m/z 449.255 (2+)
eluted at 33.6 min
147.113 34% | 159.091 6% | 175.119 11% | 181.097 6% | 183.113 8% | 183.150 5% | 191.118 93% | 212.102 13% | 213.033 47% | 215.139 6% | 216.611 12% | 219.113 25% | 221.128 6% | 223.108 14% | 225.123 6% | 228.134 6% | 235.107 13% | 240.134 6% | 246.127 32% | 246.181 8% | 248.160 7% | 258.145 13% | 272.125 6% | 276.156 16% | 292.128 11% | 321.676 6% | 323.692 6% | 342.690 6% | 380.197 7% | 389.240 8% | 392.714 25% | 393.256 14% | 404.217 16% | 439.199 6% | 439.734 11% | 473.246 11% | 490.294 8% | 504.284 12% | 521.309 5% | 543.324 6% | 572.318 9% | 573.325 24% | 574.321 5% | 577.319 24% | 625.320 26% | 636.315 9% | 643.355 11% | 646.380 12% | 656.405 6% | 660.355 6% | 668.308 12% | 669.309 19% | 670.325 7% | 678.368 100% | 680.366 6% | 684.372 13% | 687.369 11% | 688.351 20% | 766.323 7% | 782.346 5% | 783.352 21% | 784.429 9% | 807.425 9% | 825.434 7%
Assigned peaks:
* 147.11 = y1+
* 248.16 = y2+
* 573.33 = y5+
* 687.37 = y6+
* 392.71 = y7++
* 521.31 = b5+
* 504.28 = b5-NH3+
* 183.15 = a2+
Peptide: LPNPVETK, very likely
Modifications: none
Bond coverage: 6 of 7
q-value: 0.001

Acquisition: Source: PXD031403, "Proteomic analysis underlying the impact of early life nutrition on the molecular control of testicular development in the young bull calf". The sample material stems from Bos taurus. Recorded for this sample: material: testes parenchyma. The protease used was trypsin. The instrument was Q Exactive, and the fragmentation method was HCD.